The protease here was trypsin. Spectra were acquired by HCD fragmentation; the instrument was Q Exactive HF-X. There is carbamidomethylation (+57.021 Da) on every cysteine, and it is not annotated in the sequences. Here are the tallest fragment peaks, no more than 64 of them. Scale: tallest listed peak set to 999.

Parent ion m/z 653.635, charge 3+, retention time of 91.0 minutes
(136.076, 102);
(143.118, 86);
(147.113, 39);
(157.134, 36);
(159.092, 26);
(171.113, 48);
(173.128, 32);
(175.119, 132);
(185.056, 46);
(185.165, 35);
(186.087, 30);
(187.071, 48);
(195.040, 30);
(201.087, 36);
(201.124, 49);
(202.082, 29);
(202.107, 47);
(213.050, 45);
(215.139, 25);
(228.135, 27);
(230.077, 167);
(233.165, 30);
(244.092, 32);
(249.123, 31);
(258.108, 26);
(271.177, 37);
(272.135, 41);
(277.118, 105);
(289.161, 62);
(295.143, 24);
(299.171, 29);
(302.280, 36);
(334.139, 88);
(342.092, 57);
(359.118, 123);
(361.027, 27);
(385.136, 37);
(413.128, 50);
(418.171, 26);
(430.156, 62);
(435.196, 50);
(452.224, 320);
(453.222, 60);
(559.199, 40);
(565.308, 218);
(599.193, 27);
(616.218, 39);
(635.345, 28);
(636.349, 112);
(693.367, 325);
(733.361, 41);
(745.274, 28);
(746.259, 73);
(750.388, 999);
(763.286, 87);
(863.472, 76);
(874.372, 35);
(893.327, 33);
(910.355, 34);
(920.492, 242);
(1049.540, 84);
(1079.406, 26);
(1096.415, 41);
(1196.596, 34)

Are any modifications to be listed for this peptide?
No.

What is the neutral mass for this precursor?
Using (m/z − 1.00728) × 3, the mass is 1957.883 Da.

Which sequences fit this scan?
- DNEAEGFFEGLGGAIYNR (99%)

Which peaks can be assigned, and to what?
[(175.119, "y1 +R"), (289.161, "y2 +N"), (452.224, "y3 +Y"), (565.308, "y4 +I"), (636.349, "y5 +A"), (693.367, "y6 +G"), (750.388, "y7 +G"), (863.472, "y8 +L"), (920.492, "y9 +G"), (1049.540, "y10 +E"), (1196.596, "y11 +F"), (230.077, "b2 +DN"), (359.118, "b3 +E"), (430.156, "b4 +A"), (559.199, "b5 +E"), (616.218, "b6 +G"), (763.286, "b7 +F"), (910.355, "b8 +F"), (1096.415, "b10 +EG"), (272.135, "y2-NH3"), (435.196, "y3-NH3"), (733.361, "y7-NH3"), (213.050, "b2-NH3"), (342.092, "b3-NH3"), (413.128, "b4-NH3"), (599.193, "b6-NH3"), (745.274, "b7-H2O"), (746.259, "b7-NH3"), (893.327, "b8-NH3"), (202.082, "a2"), (143.118, "int GL-CO"), (171.113, "int GL"), (186.087, "int GGA"), (187.071, "int EG"), (201.087, "int EA"), (228.135, "int GLG"), (244.092, "int NE"), (249.123, "int FE-CO"), (258.108, "int AEG"), (277.118, "int FE"), (295.143, "int FF"), (299.171, "int LGGA"), (334.139, "int EGF"), (136.076, "immonium Y")]

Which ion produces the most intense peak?
The ion y7 accounts for m/z 750.388: the last 7 residues (GGAIYNR), charge 1+.

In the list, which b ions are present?
b2, b3, b4, b5, b6, b7, b8 and b10.

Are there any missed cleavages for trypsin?
No.